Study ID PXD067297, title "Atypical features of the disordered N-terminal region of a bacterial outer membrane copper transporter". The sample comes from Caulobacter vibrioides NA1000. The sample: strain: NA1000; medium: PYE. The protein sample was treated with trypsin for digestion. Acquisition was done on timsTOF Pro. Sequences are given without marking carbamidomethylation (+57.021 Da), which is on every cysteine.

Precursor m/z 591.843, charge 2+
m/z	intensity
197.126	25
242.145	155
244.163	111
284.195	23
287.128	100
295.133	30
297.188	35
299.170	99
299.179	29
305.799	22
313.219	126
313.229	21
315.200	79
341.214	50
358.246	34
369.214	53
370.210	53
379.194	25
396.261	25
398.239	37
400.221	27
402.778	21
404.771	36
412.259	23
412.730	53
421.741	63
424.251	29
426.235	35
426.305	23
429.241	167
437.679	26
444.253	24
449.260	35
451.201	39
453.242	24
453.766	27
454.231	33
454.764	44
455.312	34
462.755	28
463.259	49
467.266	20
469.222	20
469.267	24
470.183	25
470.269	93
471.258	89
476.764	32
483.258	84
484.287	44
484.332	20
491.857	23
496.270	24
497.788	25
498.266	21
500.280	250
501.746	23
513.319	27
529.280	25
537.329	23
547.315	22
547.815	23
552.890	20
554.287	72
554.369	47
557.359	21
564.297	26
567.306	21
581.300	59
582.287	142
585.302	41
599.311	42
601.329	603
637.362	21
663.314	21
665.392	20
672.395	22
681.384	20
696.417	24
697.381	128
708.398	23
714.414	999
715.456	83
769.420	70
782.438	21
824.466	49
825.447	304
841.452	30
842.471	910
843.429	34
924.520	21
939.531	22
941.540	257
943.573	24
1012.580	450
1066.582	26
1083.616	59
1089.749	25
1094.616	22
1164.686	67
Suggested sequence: VAAVQLTANAPK
Confidence in the match: 99%
Modifications: none | Elemental formula: C52H91N15O16 | Theoretical neutral mass: 1181.6768 Da | Cleavages seen: 10 of 11 | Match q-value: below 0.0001 | Species: Caulobacter vibrioides | Measured neutral mass: 1181.671 Da | Stretches of unproven order: P11-K12
Identified fragments: 714.41 y7 | 842.47 y8 | 601.33 y6 | 1012.58 y10 | 825.45 y8-NH3 | 941.54 y9 | 500.28 y5 | 429.24 y4 | 697.38 y7-NH3 | 244.16 y2 | 299.17 int AVQ | 483.26 y5-NH3 | 315.20 y3 | 421.74 y8++ | 1083.62 y11 | 370.21 int AAVQ | 412.73 y8-H2O++ | 341.21 b4 | 824.47 y8-H2O | 462.76 y9-NH3++ | 400.22 int LTAN | 1066.58 y11-NH3 | 497.79 y10-H2O++ | 696.42 y7-H2O | 939.53 b10 | 924.52 y9-NH3 | 665.39 b7-H2O